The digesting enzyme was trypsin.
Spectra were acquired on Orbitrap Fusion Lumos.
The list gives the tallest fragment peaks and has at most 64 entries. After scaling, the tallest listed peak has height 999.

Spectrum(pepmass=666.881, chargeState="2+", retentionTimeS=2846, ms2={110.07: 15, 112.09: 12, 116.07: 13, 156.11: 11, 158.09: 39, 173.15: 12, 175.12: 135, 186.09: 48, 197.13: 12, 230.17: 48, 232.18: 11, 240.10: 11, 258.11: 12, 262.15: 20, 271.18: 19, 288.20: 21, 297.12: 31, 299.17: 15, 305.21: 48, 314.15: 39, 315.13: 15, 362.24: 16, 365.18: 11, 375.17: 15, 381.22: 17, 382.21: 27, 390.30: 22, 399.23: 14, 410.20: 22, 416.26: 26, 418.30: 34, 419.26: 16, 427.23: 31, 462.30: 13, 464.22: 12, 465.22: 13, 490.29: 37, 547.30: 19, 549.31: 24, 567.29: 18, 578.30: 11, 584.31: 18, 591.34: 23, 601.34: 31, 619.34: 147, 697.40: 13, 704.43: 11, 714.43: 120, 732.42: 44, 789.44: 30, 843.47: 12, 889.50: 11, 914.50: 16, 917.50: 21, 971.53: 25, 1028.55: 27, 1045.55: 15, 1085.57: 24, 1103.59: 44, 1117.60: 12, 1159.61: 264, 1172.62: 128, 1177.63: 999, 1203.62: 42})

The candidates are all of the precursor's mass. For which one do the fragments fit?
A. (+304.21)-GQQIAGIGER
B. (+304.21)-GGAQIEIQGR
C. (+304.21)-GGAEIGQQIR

Option: C; peptide: (+304.21)-GGAEIGQQIR.

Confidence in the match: firm, 99%
Marked peaks: 112.09 immonium R-NH3 | 158.09 y1-NH3 | 175.12 y1 | 240.10 GAE-H2O internal | 258.11 GAE internal | 271.18 y2-NH3 | 288.20 y2 | 299.17 IGQ internal | 305.21 intact tag | 314.15 GQQ internal | 362.24 b1 | 399.23 y3-NH3 | 416.26 y3 | 419.26 b2 | 427.23 IGQQ internal | 462.30 a3 | 490.29 b3 | 584.31 y5-NH3 | 591.34 a4 | 601.34 y5 | 619.34 b4 | 697.40 y6-NH3 | 704.43 a5 | 714.43 y6 | 732.42 b5 | 789.44 b6 | 843.47 y7 | 889.50 a7 | 914.50 y8 | 917.50 b7 | 971.53 y9 | 1045.55 b8